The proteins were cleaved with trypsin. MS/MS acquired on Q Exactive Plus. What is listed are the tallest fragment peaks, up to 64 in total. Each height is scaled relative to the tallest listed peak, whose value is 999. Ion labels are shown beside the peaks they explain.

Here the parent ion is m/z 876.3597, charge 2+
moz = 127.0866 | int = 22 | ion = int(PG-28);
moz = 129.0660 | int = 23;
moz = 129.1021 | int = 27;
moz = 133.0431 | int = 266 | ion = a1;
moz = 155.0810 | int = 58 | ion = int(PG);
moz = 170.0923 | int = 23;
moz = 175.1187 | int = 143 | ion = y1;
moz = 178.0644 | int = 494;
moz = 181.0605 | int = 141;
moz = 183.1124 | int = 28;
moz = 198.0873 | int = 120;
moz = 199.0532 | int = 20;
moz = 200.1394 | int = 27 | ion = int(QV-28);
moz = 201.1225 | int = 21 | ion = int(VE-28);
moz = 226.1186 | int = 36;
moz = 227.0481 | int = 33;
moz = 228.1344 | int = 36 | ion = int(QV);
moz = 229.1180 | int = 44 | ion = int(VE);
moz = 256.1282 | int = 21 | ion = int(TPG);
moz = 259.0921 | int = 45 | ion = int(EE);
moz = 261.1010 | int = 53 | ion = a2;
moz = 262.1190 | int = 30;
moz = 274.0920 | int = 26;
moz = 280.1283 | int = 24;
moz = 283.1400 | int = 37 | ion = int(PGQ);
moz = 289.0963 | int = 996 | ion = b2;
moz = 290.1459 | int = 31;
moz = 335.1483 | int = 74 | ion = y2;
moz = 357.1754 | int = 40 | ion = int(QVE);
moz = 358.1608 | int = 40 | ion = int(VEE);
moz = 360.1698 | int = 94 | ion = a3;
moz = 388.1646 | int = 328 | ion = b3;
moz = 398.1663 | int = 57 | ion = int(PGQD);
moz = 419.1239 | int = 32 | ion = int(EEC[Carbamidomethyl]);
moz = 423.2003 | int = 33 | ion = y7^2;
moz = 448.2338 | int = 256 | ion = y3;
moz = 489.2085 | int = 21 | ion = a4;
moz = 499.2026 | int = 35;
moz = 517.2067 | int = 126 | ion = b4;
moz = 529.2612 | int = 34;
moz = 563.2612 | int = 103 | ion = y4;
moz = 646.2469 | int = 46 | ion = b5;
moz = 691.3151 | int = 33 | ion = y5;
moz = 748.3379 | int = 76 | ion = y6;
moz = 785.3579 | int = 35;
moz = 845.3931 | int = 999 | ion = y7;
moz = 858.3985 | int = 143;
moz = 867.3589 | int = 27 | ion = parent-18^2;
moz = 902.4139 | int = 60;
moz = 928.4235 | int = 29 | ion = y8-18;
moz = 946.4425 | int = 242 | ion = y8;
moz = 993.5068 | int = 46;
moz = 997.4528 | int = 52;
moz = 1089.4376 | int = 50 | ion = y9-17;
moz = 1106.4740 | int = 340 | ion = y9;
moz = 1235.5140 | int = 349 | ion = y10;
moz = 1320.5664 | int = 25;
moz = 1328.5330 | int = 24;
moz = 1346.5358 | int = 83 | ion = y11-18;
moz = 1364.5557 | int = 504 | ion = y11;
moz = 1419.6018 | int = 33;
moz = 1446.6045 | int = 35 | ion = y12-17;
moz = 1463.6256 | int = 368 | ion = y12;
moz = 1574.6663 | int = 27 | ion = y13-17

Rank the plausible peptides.
C[Carbamidomethyl]QVEEC[Carbamidomethyl]TPGQDLC[Carbamidomethyl]R - 99%

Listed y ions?
y1, y2, y3, y4, y5, y6, y7, y8, y9, y10, y11 and y12.